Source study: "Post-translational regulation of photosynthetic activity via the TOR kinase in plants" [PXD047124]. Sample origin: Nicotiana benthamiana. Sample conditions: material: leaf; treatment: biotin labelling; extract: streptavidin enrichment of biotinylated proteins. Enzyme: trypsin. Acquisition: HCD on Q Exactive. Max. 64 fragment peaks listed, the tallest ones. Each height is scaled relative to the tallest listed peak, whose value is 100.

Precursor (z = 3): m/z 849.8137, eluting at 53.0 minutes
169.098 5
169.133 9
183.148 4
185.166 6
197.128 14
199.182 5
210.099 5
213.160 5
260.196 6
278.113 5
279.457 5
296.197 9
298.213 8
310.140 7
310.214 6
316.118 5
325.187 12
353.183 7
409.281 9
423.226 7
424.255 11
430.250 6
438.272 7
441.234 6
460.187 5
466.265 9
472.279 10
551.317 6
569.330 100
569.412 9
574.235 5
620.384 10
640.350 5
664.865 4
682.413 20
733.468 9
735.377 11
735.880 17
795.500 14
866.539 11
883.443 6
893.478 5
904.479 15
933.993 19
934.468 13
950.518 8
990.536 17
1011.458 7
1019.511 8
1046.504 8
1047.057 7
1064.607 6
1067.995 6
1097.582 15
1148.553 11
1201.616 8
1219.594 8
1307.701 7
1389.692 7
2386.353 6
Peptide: LVPVVGAPVIC[Carbamidomethyl]GLENYAIIPPDLK
How sure: highly likely
Elemental formula: C119H195N27O32S
Precursor error: +0.4 ppm
Share of listed intensity explained: 44%
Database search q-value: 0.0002
Protein match: Receptor-like protein 4 (LOC107831680, A0A1S4DNF7)
Protein positions: 351-374
Order not shown by the fragments: L1-V2, V5-P8, V9-Y16, P21-D22, L23-K24
Fragment annotation: [(569.33, "y5"), (682.41, "y6"), (795.50, "y7"), (325.19, "int VGAP"), (866.54, "y8"), (424.26, "int PVVGA"), (472.28, "y4"), (409.28, "b4"), (296.20, "int VPV"), (733.47, "b8"), (298.21, "int AII"), (423.23, "int IPPD"), (310.14, "int PPD"), (551.32, "y5-H2O"), (310.21, "b3"), (260.20, "y2"), (185.17, "a2"), (460.19, "int C[Carbamidomethyl]GLE"), (640.35, "int PVIC[Carbamidomethyl]GL"), (213.16, "b2")]